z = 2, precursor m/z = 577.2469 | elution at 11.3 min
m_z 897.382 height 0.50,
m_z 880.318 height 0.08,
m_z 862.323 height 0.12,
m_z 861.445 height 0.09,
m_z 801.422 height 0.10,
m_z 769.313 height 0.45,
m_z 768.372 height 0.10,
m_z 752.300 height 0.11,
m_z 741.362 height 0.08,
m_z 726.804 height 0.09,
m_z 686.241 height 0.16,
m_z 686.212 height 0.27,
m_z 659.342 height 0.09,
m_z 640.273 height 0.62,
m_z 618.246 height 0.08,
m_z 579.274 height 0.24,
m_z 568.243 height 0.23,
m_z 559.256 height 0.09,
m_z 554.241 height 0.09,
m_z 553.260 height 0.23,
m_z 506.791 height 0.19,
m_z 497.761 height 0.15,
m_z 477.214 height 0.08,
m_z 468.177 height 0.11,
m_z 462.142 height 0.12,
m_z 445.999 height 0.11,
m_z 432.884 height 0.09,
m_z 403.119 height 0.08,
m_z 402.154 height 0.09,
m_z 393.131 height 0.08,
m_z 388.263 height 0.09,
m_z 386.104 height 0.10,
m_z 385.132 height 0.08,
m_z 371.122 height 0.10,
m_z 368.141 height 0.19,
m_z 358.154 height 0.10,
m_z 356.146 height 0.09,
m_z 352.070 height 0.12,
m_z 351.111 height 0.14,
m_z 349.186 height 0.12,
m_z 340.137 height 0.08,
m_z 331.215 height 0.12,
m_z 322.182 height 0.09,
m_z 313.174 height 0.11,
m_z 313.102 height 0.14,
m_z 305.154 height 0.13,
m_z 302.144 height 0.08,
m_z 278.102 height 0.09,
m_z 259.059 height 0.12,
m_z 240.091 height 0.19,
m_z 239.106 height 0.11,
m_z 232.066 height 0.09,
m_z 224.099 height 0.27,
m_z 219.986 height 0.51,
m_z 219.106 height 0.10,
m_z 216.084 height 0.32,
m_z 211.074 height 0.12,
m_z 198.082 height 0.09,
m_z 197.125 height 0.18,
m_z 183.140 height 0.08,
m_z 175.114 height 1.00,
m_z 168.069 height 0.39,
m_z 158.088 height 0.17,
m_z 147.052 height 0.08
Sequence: QQQESGC[+71.0371]FR
Est. probability: 75%
Alternative assignments: something else, 25%
Labelled peaks: 175.114 = y1, 640.273 = y5, 897.382 = y7, 769.313 = y6, 553.260 = y4, 568.243 = precursor-H2O++, 368.141 = b3-NH3, 240.091 = b2-NH3, 158.088 = y1-NH3, 305.154 = y2-NH3, 239.106 = b2-H2O, 752.300 = y6-NH3, 402.154 = int(QESG), 322.182 = y2, 880.318 = y7-NH3

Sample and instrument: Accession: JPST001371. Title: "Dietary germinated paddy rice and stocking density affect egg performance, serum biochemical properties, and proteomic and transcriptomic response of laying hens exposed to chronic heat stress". Sample species: Gallus gallus. Sample details: strain: Hy-line Brown; material: serum; heat stress: chronic cyclic 27-35 °C; method: nanoLC-MS/MS Q-TOF positive mode. For digestion, trypsin was used.